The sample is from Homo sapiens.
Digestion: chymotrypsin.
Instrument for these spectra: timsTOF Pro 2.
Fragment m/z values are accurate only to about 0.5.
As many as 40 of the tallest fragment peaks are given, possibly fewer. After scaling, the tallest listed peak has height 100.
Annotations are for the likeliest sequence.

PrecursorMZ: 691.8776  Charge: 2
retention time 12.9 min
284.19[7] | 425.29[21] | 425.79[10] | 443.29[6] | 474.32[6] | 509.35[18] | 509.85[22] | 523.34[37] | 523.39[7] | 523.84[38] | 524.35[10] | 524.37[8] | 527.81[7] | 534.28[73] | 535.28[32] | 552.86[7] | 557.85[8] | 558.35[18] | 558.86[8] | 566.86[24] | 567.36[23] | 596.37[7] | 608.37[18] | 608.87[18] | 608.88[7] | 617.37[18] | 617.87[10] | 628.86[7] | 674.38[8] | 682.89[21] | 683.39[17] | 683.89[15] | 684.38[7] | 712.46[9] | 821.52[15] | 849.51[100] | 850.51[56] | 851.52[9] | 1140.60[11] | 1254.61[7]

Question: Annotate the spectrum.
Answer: {"534.28": "y5", "1140.60": "y10", "1254.61": "y11", "443.29": "b4", "712.46": "b6", "849.51": "b7", "523.34": "b9++", "566.86": "b10++", "617.37": "b11++", "425.29": "b4-H2O", "821.52": "a7", "682.89": "prec-H2O++", "535.28": "y5 isotope", "850.51": "b7 isotope"}

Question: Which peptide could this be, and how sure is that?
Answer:
- KNLSRIHPVSTM | 0.99

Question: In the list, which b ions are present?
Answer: b4, b6, b7, b9, b10 and b11.

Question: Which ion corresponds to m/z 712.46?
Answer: The peak at m/z 712.46 is b6: the first 6 residues (KNLSRI), charge 1+.